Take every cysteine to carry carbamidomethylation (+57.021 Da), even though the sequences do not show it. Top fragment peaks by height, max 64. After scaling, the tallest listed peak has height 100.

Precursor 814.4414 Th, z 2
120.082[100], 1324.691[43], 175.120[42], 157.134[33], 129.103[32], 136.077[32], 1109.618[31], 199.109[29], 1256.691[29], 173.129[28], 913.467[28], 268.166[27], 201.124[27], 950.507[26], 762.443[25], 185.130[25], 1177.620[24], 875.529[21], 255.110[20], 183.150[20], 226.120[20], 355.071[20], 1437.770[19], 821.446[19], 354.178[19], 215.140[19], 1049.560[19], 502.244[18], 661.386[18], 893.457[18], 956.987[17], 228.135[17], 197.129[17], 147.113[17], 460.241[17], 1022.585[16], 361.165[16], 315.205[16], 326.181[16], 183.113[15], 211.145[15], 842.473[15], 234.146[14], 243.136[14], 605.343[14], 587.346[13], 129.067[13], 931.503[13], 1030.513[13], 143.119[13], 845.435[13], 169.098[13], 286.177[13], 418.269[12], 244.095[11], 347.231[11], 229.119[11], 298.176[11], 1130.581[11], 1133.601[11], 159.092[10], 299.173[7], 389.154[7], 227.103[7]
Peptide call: GAGSVFSFITGSVALSK (very strong, 99%)
PTMs: none | Formula: C74H118N18O23 | Precursor error: +4.0 ppm | Matched intensity: 31% | Bonds covered: 11 of 16 | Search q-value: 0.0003 | Observed mass: 1626.868 Da | Order not shown by the fragments: G1-A2, G3-V5, G11-V13
Matched peaks: immonium F (120.082), b2 (129.067), y1-H2O (129.103), y1 (147.113), y2 (234.146), b4-H2O (255.110), y3 (347.231), b5-H2O (354.178), y4 (418.269), y6-NH3 (587.346), y7 (661.386), y8 (762.443), y9 (875.529), y10 (1022.585), y11 (1109.618), y12 (1256.691)

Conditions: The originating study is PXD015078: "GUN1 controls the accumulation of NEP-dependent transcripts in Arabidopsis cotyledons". The biological material was derived from Arabidopsis thaliana. Sample conditions: strain: Col-0; genotype: wild type; material: seedlings (cotyledons); treatment: none (no lincomycin); time: 6 days after sowing; extract: soluble protein fraction. Digestion protease: trypsin. MS/MS acquired on Q Exactive.